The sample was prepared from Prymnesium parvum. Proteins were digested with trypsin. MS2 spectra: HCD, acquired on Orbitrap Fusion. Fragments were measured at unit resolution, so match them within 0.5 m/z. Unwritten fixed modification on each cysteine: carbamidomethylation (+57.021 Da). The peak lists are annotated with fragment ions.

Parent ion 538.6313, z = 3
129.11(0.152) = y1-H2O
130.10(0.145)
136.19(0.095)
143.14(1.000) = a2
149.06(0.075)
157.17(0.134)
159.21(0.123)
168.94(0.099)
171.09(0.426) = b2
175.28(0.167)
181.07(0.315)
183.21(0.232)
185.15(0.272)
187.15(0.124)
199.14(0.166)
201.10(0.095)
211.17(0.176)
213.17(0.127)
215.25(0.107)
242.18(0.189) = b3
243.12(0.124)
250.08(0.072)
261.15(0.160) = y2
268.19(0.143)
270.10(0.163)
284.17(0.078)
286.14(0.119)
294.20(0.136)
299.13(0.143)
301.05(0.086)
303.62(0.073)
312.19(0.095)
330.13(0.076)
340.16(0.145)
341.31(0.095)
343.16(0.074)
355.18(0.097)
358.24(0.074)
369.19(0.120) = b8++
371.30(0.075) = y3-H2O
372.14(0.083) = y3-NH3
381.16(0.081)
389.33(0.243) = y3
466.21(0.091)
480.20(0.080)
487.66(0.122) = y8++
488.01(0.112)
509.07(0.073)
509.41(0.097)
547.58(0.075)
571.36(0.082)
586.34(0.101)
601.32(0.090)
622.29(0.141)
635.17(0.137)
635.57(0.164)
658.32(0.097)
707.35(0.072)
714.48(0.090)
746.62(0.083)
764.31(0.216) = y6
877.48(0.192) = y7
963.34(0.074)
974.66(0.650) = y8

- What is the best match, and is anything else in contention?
  * GLASPTLPLEFVQNK, 0.99